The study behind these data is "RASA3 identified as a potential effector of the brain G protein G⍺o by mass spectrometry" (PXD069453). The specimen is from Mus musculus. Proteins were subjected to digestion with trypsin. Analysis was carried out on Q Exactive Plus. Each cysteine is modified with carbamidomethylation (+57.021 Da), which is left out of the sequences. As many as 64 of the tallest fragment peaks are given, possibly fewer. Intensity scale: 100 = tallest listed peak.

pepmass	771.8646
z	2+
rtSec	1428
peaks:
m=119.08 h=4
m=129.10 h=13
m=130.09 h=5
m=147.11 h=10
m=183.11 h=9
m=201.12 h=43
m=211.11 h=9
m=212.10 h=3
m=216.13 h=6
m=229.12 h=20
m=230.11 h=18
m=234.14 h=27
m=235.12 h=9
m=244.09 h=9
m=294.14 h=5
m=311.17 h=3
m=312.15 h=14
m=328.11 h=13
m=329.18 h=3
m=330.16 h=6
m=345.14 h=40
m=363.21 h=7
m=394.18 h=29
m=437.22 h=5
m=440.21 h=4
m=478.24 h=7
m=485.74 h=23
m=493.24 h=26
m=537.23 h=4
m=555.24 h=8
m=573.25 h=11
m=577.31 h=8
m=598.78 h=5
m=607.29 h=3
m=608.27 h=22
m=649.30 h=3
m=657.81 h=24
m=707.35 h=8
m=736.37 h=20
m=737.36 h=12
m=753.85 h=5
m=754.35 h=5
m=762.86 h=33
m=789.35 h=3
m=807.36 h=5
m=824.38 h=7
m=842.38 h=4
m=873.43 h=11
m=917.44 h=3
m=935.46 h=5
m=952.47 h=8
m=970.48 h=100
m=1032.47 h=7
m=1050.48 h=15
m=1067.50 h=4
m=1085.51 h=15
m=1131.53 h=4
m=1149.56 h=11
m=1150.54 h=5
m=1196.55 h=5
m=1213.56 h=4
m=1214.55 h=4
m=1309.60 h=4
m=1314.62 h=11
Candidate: EVTQDPHKDVCSK
Est. probability: 0.99
Mods: only the fixed ones
Monoisotopic mass: 1541.7144 Da
Error: +0.2 ppm
Share of listed intensity explained: 90%
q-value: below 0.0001
Organism: Mus musculus
Residues the ladder does not order: none
Ions assigned: y1-H2O+ 129.10, y1-NH3+ 130.09, y1+ 147.11, a2+ 201.12, b2-H2O+ 211.11, internal TQ-H2O 212.10, y2-H2O+ 216.13, b2+ 229.12, internal TQ 230.11, y2+ 234.14, internal PH 235.12, internal QD 244.09, internal VTQ-H2O 311.17, b3-H2O+ 312.15, internal VTQ 329.18, b3+ 330.16, internal TQD 345.14, internal PHK 363.21, y3+ 394.18, y7++ 437.22, b4-H2O+ 440.21, internal DPHK 478.24, y8++ 485.74, y4+ 493.24, b5-H2O+ 555.24, b5+ 573.25, internal PHKDV 577.31, y10-NH3++ 598.78, y10++ 607.29, y5+ 608.27, y11-NH3++ 649.30, y11++ 657.81, y12++ 707.35, y6+ 736.37, p-H2O++ 762.86, b7-H2O+ 789.35, b7+ 807.36, y7+ 873.43, b8-H2O+ 917.44, b8+ 935.46, y8-H2O+ 952.47, y8+ 970.48, b9-H2O+ 1032.47, b9+ 1050.48, y9-H2O+ 1067.50, y9+ 1085.51, b10+ 1149.56, y10-NH3+ 1196.55, y10+ 1213.56, y10+ 13C 1214.55, b11+ 1309.60, y11+ 1314.62